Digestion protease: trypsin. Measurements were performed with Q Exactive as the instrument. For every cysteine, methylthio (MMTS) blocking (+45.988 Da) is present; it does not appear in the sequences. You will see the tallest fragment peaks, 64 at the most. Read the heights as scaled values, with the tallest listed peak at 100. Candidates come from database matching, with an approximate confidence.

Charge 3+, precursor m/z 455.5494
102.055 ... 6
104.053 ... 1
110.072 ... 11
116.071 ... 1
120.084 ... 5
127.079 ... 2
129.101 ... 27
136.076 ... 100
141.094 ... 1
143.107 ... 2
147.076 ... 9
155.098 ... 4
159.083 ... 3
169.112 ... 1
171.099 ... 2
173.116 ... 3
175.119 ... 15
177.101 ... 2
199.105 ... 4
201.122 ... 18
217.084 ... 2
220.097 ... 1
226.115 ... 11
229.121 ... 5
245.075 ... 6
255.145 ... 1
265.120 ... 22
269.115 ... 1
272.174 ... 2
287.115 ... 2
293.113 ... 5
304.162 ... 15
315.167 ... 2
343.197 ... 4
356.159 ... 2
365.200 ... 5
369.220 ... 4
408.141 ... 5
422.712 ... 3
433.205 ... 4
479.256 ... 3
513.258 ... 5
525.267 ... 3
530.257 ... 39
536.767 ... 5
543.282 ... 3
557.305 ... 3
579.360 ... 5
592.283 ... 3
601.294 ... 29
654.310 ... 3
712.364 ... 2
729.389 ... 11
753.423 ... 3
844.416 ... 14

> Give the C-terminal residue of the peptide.
R = arginine.

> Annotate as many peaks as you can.
175.119 = y1 +R, 304.162 = y2 +E, 433.205 = y3 +E, 530.257 = y4 +P, 601.294 = y5 +A, 729.389 = y6 +K, 365.200 = y6++, 844.416 = y7 +D, 422.712 = y7++, 479.256 = y8++ +I, 536.767 = y9++ +D, 293.113 = b2 +YE, 408.141 = b3 +D, 712.364 = y6-NH3, 592.283 = y10-H2O++, 265.120 = a2, 201.122 = internal DI-CO, 217.084 = internal ED-CO, 229.121 = internal DI, 245.075 = internal ED, 315.167 = internal DKA, 102.055 = Imm-E, 136.076 = Imm-Y

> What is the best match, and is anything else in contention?
YEDIDKAPEER
Confidence: 99%

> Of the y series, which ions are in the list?
y1, y2, y3, y4, y5, y6, y7, y8 and y9.

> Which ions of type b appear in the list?
b2 and b3.